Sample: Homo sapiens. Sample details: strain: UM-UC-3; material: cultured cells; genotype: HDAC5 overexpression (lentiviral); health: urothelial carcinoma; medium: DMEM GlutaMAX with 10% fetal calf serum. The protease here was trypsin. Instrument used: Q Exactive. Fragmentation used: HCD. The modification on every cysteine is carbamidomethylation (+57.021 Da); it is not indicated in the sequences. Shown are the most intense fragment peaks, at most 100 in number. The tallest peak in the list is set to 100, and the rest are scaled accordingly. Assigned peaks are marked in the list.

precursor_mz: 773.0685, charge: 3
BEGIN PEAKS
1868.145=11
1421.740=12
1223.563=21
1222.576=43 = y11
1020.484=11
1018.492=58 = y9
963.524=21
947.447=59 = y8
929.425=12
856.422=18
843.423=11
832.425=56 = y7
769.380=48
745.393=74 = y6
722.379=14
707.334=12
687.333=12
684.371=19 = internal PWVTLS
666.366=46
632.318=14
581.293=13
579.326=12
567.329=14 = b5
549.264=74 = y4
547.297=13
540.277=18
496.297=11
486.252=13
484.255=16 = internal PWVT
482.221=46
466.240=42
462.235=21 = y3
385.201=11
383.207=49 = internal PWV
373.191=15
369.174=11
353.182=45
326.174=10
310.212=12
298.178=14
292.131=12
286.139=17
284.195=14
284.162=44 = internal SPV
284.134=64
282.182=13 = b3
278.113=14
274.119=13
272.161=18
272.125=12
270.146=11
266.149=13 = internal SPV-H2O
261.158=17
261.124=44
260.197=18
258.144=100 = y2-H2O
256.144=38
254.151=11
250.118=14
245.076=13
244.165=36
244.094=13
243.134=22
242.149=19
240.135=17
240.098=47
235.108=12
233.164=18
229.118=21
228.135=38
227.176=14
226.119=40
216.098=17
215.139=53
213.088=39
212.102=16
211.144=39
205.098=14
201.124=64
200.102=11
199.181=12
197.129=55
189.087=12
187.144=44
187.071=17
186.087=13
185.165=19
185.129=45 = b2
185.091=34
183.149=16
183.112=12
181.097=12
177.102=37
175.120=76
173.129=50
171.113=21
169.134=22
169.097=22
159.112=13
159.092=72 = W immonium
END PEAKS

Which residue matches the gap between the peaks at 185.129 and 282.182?
Delta = 97.053; match: proline (P) (residue mass 97.053).

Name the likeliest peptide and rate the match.
LAPWVTLSVQGFADSPVSWEK, confident, 99%

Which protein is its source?
Ribonuclease P protein subunit p40 (RPP40, O75818), residues 306 to 326.